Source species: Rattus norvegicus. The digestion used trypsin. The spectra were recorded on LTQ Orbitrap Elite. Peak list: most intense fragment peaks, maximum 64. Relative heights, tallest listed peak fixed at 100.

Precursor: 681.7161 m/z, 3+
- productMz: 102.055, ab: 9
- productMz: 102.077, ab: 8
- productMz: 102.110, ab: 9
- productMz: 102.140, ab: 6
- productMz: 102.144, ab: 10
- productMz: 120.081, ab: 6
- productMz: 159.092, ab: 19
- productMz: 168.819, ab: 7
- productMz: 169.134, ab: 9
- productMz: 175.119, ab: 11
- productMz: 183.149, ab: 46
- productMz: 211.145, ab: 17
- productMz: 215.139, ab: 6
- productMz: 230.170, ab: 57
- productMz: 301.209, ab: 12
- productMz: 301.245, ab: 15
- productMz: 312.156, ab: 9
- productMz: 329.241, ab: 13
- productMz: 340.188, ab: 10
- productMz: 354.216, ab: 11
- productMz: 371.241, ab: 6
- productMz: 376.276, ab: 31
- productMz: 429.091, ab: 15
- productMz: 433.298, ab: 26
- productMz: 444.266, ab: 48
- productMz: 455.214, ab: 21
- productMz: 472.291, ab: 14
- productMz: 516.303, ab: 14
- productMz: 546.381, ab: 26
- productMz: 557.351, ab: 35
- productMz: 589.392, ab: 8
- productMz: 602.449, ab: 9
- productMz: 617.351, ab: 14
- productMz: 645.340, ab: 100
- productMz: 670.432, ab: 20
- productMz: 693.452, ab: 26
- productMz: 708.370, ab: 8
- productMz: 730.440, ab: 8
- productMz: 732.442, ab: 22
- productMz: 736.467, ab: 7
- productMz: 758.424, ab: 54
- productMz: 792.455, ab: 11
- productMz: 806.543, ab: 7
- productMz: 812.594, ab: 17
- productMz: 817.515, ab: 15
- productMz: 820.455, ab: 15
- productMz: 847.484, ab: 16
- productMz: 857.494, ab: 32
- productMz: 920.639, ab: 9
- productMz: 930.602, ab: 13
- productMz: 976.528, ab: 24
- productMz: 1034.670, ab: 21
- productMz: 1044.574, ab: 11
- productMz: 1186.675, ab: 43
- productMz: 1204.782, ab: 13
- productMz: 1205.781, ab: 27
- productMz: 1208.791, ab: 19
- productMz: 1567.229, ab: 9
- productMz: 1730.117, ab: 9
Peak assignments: [(175.119, "y1 +R"), (371.241, "y3 +PV"), (472.291, "y4 +T"), (732.442, "y6 +FI"), (847.484, "y7 +D"), (976.528, "y8 +E"), (301.209, "b1 +[+229.1629]-A"), (516.303, "b3 +SQ"), (645.340, "b4 +E"), (758.424, "b5 +L"), (857.494, "b6 +V"), (354.216, "y3-17"), (617.351, "a4"), (340.188, "internal PIE"), (455.214, "internal PIED"), (102.055, "E immonium"), (120.081, "F immonium"), (230.170, "cleaved tag")]
Putative peptide: [+229.1629]-ASQELVPIEDFITPVR (confident)
Molecular formula: C90[13C]4H152N21[15N]O28
Calculated mass: 2042.1251 Da
Precursor mass error: +0.7 ppm
Bonds covered: 11 of 15
Stretches of unproven order: S2-Q3, P7-I8, F11-I12, P14-V15